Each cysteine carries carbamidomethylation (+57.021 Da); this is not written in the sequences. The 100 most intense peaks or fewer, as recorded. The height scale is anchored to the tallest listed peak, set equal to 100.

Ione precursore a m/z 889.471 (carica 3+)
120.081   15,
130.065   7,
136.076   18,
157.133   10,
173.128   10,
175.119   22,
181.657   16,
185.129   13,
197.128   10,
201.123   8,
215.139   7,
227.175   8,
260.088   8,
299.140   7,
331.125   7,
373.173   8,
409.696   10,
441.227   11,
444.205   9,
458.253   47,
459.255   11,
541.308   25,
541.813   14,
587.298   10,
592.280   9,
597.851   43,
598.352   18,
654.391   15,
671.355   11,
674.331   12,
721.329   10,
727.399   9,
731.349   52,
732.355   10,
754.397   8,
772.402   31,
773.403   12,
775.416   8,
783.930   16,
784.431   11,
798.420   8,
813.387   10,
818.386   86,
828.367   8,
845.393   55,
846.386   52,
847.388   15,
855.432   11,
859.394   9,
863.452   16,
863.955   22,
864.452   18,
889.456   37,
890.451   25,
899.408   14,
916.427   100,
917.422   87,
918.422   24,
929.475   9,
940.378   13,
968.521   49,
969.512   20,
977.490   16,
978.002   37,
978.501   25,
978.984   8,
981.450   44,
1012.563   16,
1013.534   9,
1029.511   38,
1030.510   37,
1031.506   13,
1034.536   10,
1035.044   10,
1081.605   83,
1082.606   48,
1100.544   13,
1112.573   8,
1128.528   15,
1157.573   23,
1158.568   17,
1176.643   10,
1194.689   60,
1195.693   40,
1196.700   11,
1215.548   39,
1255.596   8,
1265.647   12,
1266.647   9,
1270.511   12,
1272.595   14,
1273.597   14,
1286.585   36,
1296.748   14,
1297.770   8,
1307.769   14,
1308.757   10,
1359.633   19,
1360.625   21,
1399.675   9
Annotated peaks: y8 at 916.427, b10 at 1081.605, b11 at 1194.689, y7 at 845.393, y6 at 731.349, b9 at 968.521, b10 13C at 1082.606, y3 at 458.253, b11^2 at 597.851, b11 13C at 1195.693, y9 at 1029.511, y9 13C at 1030.510, b7 at 772.402, b10^2 at 541.308, y11 at 1157.573, y1 at 175.119, y13 13C at 1360.625, y13 at 1359.633, b11^2 13C at 598.352, imm Y at 136.076, y11 13C at 1158.568, b15^2 at 783.930, b12^2 at 654.391, y12 at 1272.595, y12 13C at 1273.597, b10^2 13C at 541.813, y8-NH3 at 899.408, b12 at 1307.769, y10 at 1100.544, b2 at 185.129, y9 13C2 at 1031.506, y5 at 674.331, b7 13C at 773.403, y3 13C at 459.255, y3-NH3 at 441.227, b15^2 13C at 784.431, b11 13C2 at 1196.700, b6 at 671.355, internal PV at 197.128, y6 13C at 732.355, a2 at 157.133, internal LS-CO at 173.128, y4 at 587.298, internal SDG at 260.088, y7-NH3 at 828.367, internal LS at 201.123, b7-H2O at 754.397, internal LSDG at 373.173, internal IL at 227.175, internal SDGA at 331.125
Ranked matches:
1. IAVSYHTPVILLSDGAIANGSEPWR [99%]
Mods: none
Theoretical neutral mass: 2665.3864 Da
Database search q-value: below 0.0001
Apparently also in the isolation window: FTCTTDVDMAQIASFYPGAMSEAR/3 at m/z 890.39, with y7 at 721.329, y8 at 818.386, b8 at 940.378, y9 at 981.450, y11 at 1215.548, b11 at 1270.511, y12 at 1286.585, y13 at 1399.675

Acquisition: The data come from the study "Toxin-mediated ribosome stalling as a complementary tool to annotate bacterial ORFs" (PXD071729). Material from Mycobacterium tuberculosis H37Rv was analysed. Protein digestion was performed with trypsin. Instrument: Orbitrap Eclipse.